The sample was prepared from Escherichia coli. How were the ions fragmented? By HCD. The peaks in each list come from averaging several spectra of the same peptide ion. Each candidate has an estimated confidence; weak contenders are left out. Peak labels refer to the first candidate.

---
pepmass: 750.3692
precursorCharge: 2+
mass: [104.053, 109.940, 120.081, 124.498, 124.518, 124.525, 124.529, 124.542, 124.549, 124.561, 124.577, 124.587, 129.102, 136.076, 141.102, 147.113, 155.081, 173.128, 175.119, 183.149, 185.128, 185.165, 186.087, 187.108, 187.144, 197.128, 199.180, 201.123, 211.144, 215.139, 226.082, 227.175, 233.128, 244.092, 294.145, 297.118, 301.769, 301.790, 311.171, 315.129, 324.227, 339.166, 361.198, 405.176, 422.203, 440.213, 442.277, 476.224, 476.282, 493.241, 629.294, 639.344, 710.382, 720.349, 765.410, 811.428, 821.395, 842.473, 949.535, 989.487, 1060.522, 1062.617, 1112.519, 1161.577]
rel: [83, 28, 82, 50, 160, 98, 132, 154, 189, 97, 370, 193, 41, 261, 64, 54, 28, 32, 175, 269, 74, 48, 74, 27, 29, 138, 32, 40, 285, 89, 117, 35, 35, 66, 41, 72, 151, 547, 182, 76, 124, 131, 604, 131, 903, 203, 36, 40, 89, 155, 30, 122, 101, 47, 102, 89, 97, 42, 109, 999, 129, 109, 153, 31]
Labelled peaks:
  175.119 y1+ +R
  361.198 y2+ +W
  476.224 y3+ +D
  720.349 y5+ +MI
  821.395 y6+ +T
  989.487 y8+ +PA
  1060.522 y9+ +A
  1161.577 y10+ +T
  226.082 b2+ +Q(-17.03)N
  339.166 b3+ +L
  440.213 b4+ +T
  422.203 b4-H2O+
  493.241 b5-H2O+
  311.171 a3+
  187.144 internal LT-CO
  197.128 internal LT-H2O
  215.139 internal LT
  629.294 internal PATMID
  104.053 imm. M
What it could be:
#1 Q(-17.03)NLTAPATMIDWR - 99%
Molecular formula: C66H102N18O20S; Calculated mass: 1498.7238 Da; Share of listed intensity explained: 45%; Protein: Xaa-Pro aminopeptidase (pepP, P15034); Residues: 155-167; Protein's organism: Escherichia coli; Residues the ladder does not order: Q1-N2, P6-A7, M9-I10